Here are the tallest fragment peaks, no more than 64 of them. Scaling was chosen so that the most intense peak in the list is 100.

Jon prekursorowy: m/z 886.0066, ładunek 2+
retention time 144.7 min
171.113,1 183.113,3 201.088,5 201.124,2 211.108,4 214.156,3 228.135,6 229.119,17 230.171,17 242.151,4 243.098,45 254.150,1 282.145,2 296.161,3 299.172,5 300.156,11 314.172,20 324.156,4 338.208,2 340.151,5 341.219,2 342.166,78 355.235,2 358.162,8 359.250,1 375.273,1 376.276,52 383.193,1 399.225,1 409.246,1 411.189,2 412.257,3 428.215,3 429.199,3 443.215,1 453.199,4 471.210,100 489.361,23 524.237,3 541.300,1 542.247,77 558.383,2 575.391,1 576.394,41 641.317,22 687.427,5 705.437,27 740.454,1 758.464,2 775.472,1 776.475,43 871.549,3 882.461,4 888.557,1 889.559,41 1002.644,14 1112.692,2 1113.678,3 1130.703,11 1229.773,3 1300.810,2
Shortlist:
1. (ac)-AEVEAVQIIAESLK(tmt) (near certain)
Modifications: acetylation on the N-terminus and a TMT 6/10/11-plex tag on K14
Calculated mass: 1769.9978 Da
Matched intensity: 98%
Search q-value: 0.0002
Protein: 2-hydroxyacyl-CoA lyase (Hacl, Q7K3B7)
Taxon: Drosophila melanogaster
Precursor neutral mass: 1769.999 Da
Order taken from the database: A1-E2
Fragment annotation: 376.276: y1 | 489.361: y2 | 576.394: y3 | 705.437: y4 | 776.475: y5 | 889.559: y6 | 1002.644: y7 | 1130.703: y8 | 1229.773: y9 | 1300.810: y10 | 243.098: b2 | 342.166: b3 | 471.210: b4 | 542.247: b5 | 641.317: b6 | 882.461: b8 | 359.250: y1-NH3 | 558.383: y3-H2O | 687.427: y4-H2O | 758.464: y5-H2O | 871.549: y6-H2O | 1112.692: y8-H2O | 1113.678: y8-NH3 | 324.156: b3-H2O | 453.199: b4-H2O | 524.237: b5-H2O | 314.172: a3 | 443.215: a4 | 171.113: int(AV) | 183.113: int(SL-H2O) | 201.088: int(EA) | 201.124: int(SL) | 211.108: int(EV-H2O) | 214.156: int(QI-CO) | 228.135: int(VQ) | 229.119: int(EV) | 242.151: int(QI) | 282.145: int(VEA-H2O) | 299.172: int(AVQ) | 300.156: int(VEA) | 340.151: int(EVE-H2O) | 341.219: int(VQI) | 355.235: int(QII) | 358.162: int(EVE) | 399.225: int(VEAV) | 412.257: int(AVQI) | 428.215: int(EAVQ) | 429.199: int(EVEA) | 230.171: whole tag

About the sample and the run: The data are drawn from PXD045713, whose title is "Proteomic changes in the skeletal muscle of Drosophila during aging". Biological source: Drosophila melanogaster. Thoraces (50 per sample) homogenised in 8 M urea, LysC/trypsin digestion, TMT 10-plex labelling, pooled, basic pH reverse-phase fractionation, acidic pH C18 nanoLC-MS/MS on Orbitrap Fusion, data-dependent HCD. Conditions of this sample: run type: fraction series; strain: w1118; material: thorax (skeletal muscle), male; mixed conditions: age 1 week and 8 weeks; fraction: 13. Protease: trypsin. For these measurements the instrument was Orbitrap Fusion and fragmentation was done by HCD.